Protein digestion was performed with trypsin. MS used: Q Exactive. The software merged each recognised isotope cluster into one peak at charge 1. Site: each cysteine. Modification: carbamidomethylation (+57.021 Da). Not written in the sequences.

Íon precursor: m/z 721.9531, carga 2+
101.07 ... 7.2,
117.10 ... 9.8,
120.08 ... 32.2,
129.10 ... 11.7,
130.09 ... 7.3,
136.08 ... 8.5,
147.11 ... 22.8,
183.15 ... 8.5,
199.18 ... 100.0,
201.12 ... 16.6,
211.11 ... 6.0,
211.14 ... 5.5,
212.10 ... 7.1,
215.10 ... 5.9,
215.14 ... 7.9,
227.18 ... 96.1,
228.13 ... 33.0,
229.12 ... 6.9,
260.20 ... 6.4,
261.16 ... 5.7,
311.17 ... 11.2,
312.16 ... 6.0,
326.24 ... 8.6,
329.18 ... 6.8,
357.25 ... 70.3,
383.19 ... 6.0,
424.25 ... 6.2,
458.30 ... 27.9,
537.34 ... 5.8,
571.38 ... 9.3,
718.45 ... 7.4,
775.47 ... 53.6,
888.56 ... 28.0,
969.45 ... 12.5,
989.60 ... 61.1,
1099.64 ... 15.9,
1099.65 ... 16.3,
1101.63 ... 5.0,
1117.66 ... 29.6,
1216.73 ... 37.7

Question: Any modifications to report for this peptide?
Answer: No, none.

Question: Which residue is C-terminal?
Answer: K, lysine.

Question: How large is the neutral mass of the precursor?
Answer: 1441.892 Da, calculated as (m/z − 1.00728) × 2.

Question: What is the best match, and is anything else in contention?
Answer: LIVQTIGFLTPLK (prob. 99%)

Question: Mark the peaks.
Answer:
m/z 147.11: y1
m/z 260.20: y2
m/z 357.25: y3
m/z 458.30: y4
m/z 571.38: y5
m/z 718.45: y6
m/z 775.47: y7
m/z 888.56: y8
m/z 989.60: y9
m/z 1117.66: y10
m/z 1216.73: y11
m/z 227.18: b2
m/z 326.24: b3
m/z 129.10: y1-H2O
m/z 130.09: y1-NH3
m/z 1099.65: y10-H2O
m/z 537.34: b5-H2O
m/z 199.18: a2
m/z 183.15: internal-PL-CO
m/z 211.14: internal-PL
m/z 215.14: internal-TI
m/z 228.13: internal-VQ
m/z 261.16: internal-FL
m/z 311.17: internal-VQT-H2O
m/z 329.18: internal-VQT
m/z 101.07: imm. Q
m/z 120.08: imm. F